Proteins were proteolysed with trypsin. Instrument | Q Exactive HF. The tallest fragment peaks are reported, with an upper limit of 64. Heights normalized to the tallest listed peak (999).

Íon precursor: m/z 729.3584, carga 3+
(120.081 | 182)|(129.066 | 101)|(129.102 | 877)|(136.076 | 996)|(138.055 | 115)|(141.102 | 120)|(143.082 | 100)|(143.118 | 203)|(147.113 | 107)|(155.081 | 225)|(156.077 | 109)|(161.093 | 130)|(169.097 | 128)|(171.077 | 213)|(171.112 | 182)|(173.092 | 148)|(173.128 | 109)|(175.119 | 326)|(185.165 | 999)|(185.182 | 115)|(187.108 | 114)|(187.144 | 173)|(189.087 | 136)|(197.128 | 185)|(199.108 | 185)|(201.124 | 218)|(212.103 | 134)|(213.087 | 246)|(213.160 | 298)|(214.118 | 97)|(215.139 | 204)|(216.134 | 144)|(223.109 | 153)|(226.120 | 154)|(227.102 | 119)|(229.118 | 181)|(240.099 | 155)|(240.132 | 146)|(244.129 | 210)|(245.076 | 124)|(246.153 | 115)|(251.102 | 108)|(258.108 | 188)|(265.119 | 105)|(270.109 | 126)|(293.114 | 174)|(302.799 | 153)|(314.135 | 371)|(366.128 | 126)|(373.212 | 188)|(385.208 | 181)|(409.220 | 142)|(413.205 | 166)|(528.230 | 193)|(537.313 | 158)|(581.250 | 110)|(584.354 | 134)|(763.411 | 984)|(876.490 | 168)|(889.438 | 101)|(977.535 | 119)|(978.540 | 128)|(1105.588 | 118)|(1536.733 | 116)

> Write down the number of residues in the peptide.
Length: 19 residues.

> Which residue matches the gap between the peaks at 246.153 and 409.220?
Here the gap is 163.067, a match for tyrosine (Y) with its residue mass of 163.063.

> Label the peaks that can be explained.
136.076 imm. Y | 175.119 y1 | 185.165 a2 | 213.160 b2 | 246.153 y2 | 409.220 y3 | 537.313 y4 | 763.411 y6 | 876.490 y7 | 889.438 b16^2 | 977.535 y8 | 978.540 y8 M+1 | 1105.588 y9

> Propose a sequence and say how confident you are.
VISTSYGEDEQTIPEKYAR [99%]

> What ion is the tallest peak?
The signal at m/z 185.165 is annotated a2: the first 2 residues (VI), charge 1+, minus CO.

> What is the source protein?
Tripeptidyl-peptidase sed2 (sed2, Q70J59, Aspergillus fumigatus), residues 351 to 369 (not unique: other genes encoding it, 5).